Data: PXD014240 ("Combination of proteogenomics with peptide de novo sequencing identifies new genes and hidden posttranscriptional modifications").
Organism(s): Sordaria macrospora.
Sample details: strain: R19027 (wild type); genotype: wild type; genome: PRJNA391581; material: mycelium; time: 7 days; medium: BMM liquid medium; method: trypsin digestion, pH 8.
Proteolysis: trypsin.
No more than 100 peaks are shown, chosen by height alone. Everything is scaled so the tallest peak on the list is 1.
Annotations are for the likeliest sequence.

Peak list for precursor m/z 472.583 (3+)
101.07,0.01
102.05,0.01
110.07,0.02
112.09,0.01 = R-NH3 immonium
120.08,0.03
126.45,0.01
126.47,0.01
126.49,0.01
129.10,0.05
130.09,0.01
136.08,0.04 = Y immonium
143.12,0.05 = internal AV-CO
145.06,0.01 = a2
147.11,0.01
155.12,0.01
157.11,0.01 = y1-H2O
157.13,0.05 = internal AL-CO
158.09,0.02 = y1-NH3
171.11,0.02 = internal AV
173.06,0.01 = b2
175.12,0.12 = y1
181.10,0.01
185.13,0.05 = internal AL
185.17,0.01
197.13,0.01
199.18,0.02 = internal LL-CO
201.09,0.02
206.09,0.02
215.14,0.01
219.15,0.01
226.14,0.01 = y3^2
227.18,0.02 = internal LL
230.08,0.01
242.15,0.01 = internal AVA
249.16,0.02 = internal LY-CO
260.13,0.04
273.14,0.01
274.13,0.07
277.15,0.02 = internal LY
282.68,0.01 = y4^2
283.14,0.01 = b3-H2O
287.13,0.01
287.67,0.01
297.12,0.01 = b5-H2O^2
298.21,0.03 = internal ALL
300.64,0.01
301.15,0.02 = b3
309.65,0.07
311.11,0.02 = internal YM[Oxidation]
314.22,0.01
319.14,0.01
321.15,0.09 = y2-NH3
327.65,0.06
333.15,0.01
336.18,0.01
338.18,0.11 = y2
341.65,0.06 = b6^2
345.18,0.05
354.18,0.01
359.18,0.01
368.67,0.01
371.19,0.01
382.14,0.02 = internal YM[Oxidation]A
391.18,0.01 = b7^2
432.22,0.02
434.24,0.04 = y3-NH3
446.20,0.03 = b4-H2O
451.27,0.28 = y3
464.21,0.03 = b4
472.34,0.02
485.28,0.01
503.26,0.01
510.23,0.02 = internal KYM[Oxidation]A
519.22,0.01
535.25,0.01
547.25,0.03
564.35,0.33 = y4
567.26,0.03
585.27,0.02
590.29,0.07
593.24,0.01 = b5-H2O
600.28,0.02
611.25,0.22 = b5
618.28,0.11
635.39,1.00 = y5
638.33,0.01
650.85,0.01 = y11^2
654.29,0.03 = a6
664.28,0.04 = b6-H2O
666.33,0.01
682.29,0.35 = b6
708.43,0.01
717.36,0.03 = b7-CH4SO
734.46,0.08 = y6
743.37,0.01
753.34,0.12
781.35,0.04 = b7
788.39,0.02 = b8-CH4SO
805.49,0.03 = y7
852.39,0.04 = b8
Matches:
- N[Deamidated]GKYM[Oxidation]AVALLYR (secure)
Modifications: deamidation on N1 and oxidation on M5 | Elemental formula: C64H102N16O18S | Theoretical neutral mass: 1414.7279 Da | Share of listed intensity explained: 76% | Backbone bonds with an ion: 11 of 11 | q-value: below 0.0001 | Protein match: Tubulin alpha chain (SMACR_04628, A0A8S9A4Y9) | Protein positions: 310-321